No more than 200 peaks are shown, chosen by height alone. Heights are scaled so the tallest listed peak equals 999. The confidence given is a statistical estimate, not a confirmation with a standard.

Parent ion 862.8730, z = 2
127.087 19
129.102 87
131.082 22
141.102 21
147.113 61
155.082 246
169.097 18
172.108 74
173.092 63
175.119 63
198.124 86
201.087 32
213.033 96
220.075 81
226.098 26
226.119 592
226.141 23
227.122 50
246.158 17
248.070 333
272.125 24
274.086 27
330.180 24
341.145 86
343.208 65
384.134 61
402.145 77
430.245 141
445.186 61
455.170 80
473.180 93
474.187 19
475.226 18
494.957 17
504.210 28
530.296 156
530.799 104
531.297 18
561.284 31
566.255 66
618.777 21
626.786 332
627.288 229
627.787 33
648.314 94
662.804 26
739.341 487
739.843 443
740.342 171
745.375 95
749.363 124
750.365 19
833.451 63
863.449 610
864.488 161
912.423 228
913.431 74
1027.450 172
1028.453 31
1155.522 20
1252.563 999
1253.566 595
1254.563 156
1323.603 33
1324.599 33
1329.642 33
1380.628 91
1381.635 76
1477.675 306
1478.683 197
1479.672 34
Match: SC[Carbamidomethyl]PGAPQDYTSMSPAR (99%)
Mods: carbamidomethylation on C2; Chemical formula: C70H109N21O26S2; Intensity explained: 79%; Bond coverage: 14 of 15; Protein match: Uncharacterized protein (MXAN_1365, Q1DCK1); Neutral mass: 1723.731 Da; Residues the ladder does not order: S1-C2
Annotated peaks: 127.087: internal PG-CO | 141.102: internal AP-CO | 155.082: internal PG | 169.097: internal AP | 175.119: y1 | 198.124: internal PQ-CO | 220.075: a2 | 226.119: internal PQ | 227.122: internal PQ isotope | 246.158: y2 | 248.070: b2 | 341.145: internal PQD | 343.208: y3 | 384.134: b4-H2O | 402.145: b4 | 430.245: y4 | 445.186: a5 | 455.170: b5-H2O | 473.180: b5 | 474.187: b5 isotope | 504.210: internal PQDY | 561.284: y5 | 566.255: internal PGAPQD | 626.786: y11++ | 627.288: y11++ isotope | 627.787: y11++ 2nd isotope | 648.314: y6 | 739.341: y14++ | 739.843: y14++ isotope | 740.342: y14++ 2nd isotope | 749.363: y7 | 750.365: y7 isotope | 912.423: y8 | 913.431: y8 isotope | 1027.450: y9 | 1028.453: y9 isotope | 1155.522: y10 | 1252.563: y11 | 1253.566: y11 isotope | 1254.563: y11 2nd isotope | 1323.603: y12 | 1324.599: y12 isotope | 1380.628: y13 | 1381.635: y13 isotope | 1477.675: y14 | 1478.683: y14 isotope

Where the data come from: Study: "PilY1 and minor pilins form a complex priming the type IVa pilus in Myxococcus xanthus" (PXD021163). The sample was prepared from Myxococcus xanthus DK 1622. Conditions of this sample: strain: DK1622 derivative. Proteolytic enzyme: trypsin. The mass spectrometer was Q Exactive.